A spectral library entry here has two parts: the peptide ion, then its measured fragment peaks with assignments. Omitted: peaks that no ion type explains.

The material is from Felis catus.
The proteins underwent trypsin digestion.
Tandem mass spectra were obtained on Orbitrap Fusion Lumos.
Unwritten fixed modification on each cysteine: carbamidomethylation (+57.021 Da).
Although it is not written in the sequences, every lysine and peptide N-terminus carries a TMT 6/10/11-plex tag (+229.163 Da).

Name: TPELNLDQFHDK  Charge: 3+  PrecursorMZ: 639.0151
Masse 101.07 Int. 11 immonium Q
Masse 110.07 Int. 40 immonium H
Masse 120.08 Int. 23 immonium F
Masse 227.10 Int. 9 int PE
Masse 228.13 Int. 15 int LN
Masse 230.17 Int. 58 cleaved tag
Masse 253.09 Int. 7 int HD
Masse 285.13 Int. 8 int FH
Masse 303.22 Int. 12 a1
Masse 314.68 Int. 70 y3++
Masse 331.22 Int. 34 b1
Masse 376.27 Int. 75 y1
Masse 388.22 Int. 15 y4++
Masse 443.24 Int. 7 y5-H2O++
Masse 443.73 Int. 26 y5-NH3++
Masse 454.23 Int. 6 int PELN
Masse 491.30 Int. 100 y2
Masse 509.76 Int. 10 y6++
Masse 529.32 Int. 6 a3
Masse 557.31 Int. 71 b3
Masse 628.36 Int. 90 y3
Masse 633.01 Int. 14 precursor-H2O+++
Masse 633.34 Int. 19 precursor-NH3+++
Masse 642.40 Int. 8 a4
Masse 670.40 Int. 43 b4
Masse 682.34 Int. 7 int PELNLD
Masse 775.43 Int. 43 y4
Masse 784.44 Int. 85 b5
Masse 792.91 Int. 23 y11++
Masse 886.46 Int. 11 y5-NH3
Masse 897.52 Int. 14 b6
Masse 903.49 Int. 10 y5
Masse 1012.55 Int. 65 b7
Masse 1018.51 Int. 20 y6
Masse 1140.61 Int. 33 b8
Masse 1287.67 Int. 15 b9
Match confidence: very high

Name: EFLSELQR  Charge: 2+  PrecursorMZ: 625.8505
Masse 101.07 Int. 9 immonium Q
Masse 112.09 Int. 7 immonium R-NH3
Masse 120.08 Int. 6 immonium F
Masse 158.09 Int. 8 y1-NH3
Masse 175.12 Int. 61 y1
Masse 217.08 Int. 5 int SE
Masse 230.17 Int. 60 cleaved tag
Masse 286.15 Int. 12 y2-NH3
Masse 331.22 Int. 17 a1
Masse 359.21 Int. 36 b1
Masse 399.23 Int. 7 y3-NH3
Masse 416.26 Int. 29 y3
Masse 478.28 Int. 6 a2
Masse 506.28 Int. 26 b2
Masse 591.37 Int. 6 a3
Masse 616.84 Int. 11 precursor-H2O++
Masse 619.36 Int. 29 b3
Masse 632.33 Int. 16 y5
Masse 688.38 Int. 14 b4-H2O
Masse 706.39 Int. 26 b4
Masse 745.42 Int. 15 y6
Masse 807.44 Int. 19 a5
Masse 817.43 Int. 17 b5-H2O
Masse 835.44 Int. 100 b5
Masse 892.48 Int. 36 y7
Masse 920.52 Int. 8 a6
Masse 948.52 Int. 39 b6
Match confidence: very high

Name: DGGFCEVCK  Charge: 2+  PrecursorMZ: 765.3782
Masse 133.04 Int. 2 immonium C(cam)
Masse 230.17 Int. 54 cleaved tag
Masse 317.20 Int. 2 a1
Masse 345.20 Int. 100 b1
Masse 376.27 Int. 19 y1
Masse 459.24 Int. 3 b3
Masse 519.27 Int. 2 y2-NH3
Masse 536.30 Int. 24 y2
Masse 578.31 Int. 5 a4
Masse 606.31 Int. 4 b4
Masse 635.37 Int. 14 y3
Masse 756.37 Int. 7 precursor-H2O++
Masse 867.38 Int. 7 a6
Masse 895.38 Int. 17 b6
Masse 924.44 Int. 9 y5
Masse 966.45 Int. 4 a7
Masse 994.44 Int. 12 b7
Masse 1071.51 Int. 2 y6
Masse 1126.48 Int. 3 a8
Masse 1128.53 Int. 4 y7
Masse 1154.48 Int. 5 b8
Masse 1185.55 Int. 86 y8
Match confidence: very high